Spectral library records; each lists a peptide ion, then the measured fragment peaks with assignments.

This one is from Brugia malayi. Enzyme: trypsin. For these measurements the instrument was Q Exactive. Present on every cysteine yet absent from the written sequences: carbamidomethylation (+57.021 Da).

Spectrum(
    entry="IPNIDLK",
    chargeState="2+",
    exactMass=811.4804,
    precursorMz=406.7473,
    masses=np.array([100.076,101.071,102.055,110.071,113.071,115.087,116.071,120.081,122.071,129.102,130.086,136.075,139.087,141.102,143.081,143.117,147.113,155.117,158.092,161.092,167.081,175.119,181.097,183.113,183.149,184.108,187.144,189.086,197.128,199.107,200.139,201.123,209.092,211.144,212.103,213.087,215.139,227.103,228.134,229.118,234.144,239.114,242.186,244.165,260.196,272.171,280.165,325.185,338.133,341.691,343.160,350.205,356.147,375.223,415.691,423.187,434.212,440.213,459.208,488.306,525.302,553.297,602.350,699.402]),
    heights=np.array([45,48,190,312,70,100,209,278,68,915,474,133,57,69,102,58,645,57,52,78,134,92,113,54,79,97,59,69,72,99,191,113,107,69,735,53,49,54,120,76,56,50,103,57,771,46,116,126,68,75,162,1000,45,138,49,71,51,563,56,73,58,219,323,992]),
    ion=["","","","","","","","","","y1-H2O","y1-NH3","","","","","","y1","","","","","","","","a2","int. PN-CO","","","","","int. NI-CO","int. ID-CO","","b2","int. PN","","","","int. NI","int. ID","","","y2-H2O","","y2","","","b3","","y6-NH3++","int. NID","y6++","","y3","","","","int. PNID","","y4","a5","b5","y5","y6"]
)
ID confidence: 0.99

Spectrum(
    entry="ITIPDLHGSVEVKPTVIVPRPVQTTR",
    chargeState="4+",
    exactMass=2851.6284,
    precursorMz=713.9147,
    masses=np.array([101.071,102.055,103.055,104.053,110.072,120.081,129.102,130.086,133.043,136.076,143.118,147.113,155.081,157.134,158.093,159.092,166.086,171.076,173.128,175.119,181.097,185.092,187.108,187.144,195.087,197.128,201.123,213.087,215.139,217.082,226.119,280.165,298.177,310.212,545.306,583.763,600.293,632.110,632.361,633.389,660.382,660.631,661.814,683.911,709.414,709.663,732.437,734.090,771.790,791.859,796.487,810.130,835.394,842.478,846.016,880.171,910.539,913.857,937.521,944.072,960.077,998.428,1003.594,1032.104]),
    heights=np.array([152,142,74,61,510,748,624,60,73,205,65,61,57,56,59,77,214,121,123,206,63,51,51,274,70,236,83,126,309,85,63,52,60,124,88,124,105,291,249,51,174,145,88,52,80,77,513,173,75,56,76,66,78,1000,64,130,70,63,54,68,53,105,82,211]),
    ion=["Imm-Q","Imm-E","","","Imm-H","","","","","","","","","","y1-NH3","","","","int. TV-CO","y1","","int. PD-CO","int. SV","a2","int. HG","b2-H2O","int. TV","int. PD","b2","","","int. PTV-H2O","int. PTV","b3-H2O","","","","y23++++","y23++++ isotope","y11++","y24++++","y24++++ isotope","","y12++","p-H2O++++","p-NH3++++","y13++","y20+++","y21+++","","y14++","y22+++","","y23+++","y15++","y24+++","y16++","y25+++","y8-NH3","","y17++","","y18++","y19++"]
)
ID confidence: 0.99

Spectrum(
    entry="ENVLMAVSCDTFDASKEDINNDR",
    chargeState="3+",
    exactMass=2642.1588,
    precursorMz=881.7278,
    masses=np.array([102.055,104.053,105.066,120.081,129.102,133.043,143.118,157.060,169.133,171.112,175.090,175.118,181.060,186.123,199.071,203.084,209.055,213.159,216.097,216.134,217.081,217.136,226.082,227.066,244.092,245.131,248.069,272.087,276.064,280.128,290.145,297.155,315.165,316.168,325.150,343.160,356.144,363.096,377.111,410.238,438.233,456.244,518.230,569.274,587.284,631.313,640.310,658.320,746.340,875.382,900.376,943.892,993.426,1003.478,1028.945,1030.534,1090.510,1094.465,1151.007,1161.546,1200.541,1201.042,1276.572,1423.643]),
    heights=np.array([141,82,126,116,151,69,91,83,116,71,86,315,111,68,169,138,80,57,107,50,63,129,545,82,1000,140,126,76,85,110,64,279,64,81,357,618,53,82,60,75,219,156,95,70,63,241,52,66,102,121,119,496,301,78,544,62,124,459,281,162,54,97,105,71]),
    ion=["a1","Imm-M","","Imm-F","","Imm-C(cam)","int. AV-CO","","","int. AV","int. MA-CO","y1","","","int. DT-H2O","int. MA","","int. VL","a2","int. SK","int. DT","int. LM-CO","b2-H2O","b2-NH3","b2","int. LM","int. SC","","int. CD","","y2","","a3","int. LMA","b3-H2O","b3","","int. SCD","int. CDT","","b4-H2O","b4","y4","b5-H2O","b5","y5","b6-H2O","b6","y6","y7","y15++","y16++","y17++","y8","y18++","","y9","y19++","y20++","y10","y21++","y21++ isotope","y11","y12"]
)
ID confidence: 0.99

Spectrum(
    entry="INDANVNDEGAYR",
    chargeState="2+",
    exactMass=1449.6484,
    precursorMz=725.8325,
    masses=np.array([101.071,117.166,119.050,126.763,127.087,133.043,136.076,145.097,147.113,155.081,171.077,175.119,183.113,186.123,200.139,211.107,228.134,230.077,244.165,258.107,273.310,301.114,307.143,317.182,321.155,326.133,333.184,343.160,407.925,415.156,438.195,466.239,511.214,511.286,560.190,595.281,607.019,627.311,665.359,692.995,708.313,710.307,717.318,750.130,824.353,923.417,1020.445,1037.460,1108.492,1223.525,1337.568]),
    heights=np.array([137,98,94,81,166,112,209,112,155,179,214,421,266,115,120,153,419,361,122,177,104,164,110,232,128,156,162,503,121,128,128,427,218,263,125,570,107,115,373,109,139,193,309,139,1000,507,121,458,350,653,142]),
    ion=["","","","","","","Imm-Y","","","","","y1","","","a2","b2-NH3","b2","int. ND","","int. EGA","","int. NDA","","","y2-NH3","b3-NH3","","b3","","int. NDAN","","y4","b5-NH3","","","y5","","b6","","","","y6","p-NH3++","","y7","y8","y9-NH3","y9","y10","y11","y12"]
)
ID confidence: 0.99